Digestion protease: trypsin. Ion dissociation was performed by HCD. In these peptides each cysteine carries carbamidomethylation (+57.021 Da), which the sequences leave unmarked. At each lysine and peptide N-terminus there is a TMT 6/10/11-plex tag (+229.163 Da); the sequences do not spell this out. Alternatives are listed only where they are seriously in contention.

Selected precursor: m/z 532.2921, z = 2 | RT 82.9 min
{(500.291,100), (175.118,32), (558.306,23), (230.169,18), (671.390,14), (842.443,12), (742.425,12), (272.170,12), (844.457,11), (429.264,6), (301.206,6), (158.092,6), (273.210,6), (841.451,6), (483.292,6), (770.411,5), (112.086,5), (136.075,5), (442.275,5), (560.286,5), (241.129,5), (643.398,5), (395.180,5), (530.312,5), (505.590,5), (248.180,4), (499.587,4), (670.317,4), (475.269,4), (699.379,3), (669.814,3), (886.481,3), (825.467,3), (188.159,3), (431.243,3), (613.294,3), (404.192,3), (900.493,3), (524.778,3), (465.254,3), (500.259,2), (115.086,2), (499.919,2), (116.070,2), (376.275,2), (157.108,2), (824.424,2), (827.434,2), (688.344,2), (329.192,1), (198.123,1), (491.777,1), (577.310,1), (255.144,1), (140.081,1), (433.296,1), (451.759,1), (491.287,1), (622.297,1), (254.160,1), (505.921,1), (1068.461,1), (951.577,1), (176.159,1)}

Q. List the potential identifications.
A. AQELAM[Oxidation]R, 0.99

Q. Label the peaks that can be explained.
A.
immonium R-NH3	112.086
y1-H2O	157.108
y1-NH3	158.092
y1	175.118
intact tag	230.169
a1	273.210
b1	301.206
y3-CH4SO	329.192
b2	429.264
y4-CH4SO	442.275
precursor-CH4SO 2+	500.291
a3	530.312
b3	558.306
a4	643.398
b4	671.390
y6-CH4SO	699.379
b5	742.425
b6-CH4SO	825.467

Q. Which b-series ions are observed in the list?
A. b1, b2, b3, b4 and b5.

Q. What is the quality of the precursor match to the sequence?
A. m/z calculated: 532.2920. Resulting error: +0.2 ppm.

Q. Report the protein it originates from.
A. Outer dynein arm protein 1 (ODA1, A8JF70), residues 246 to 252.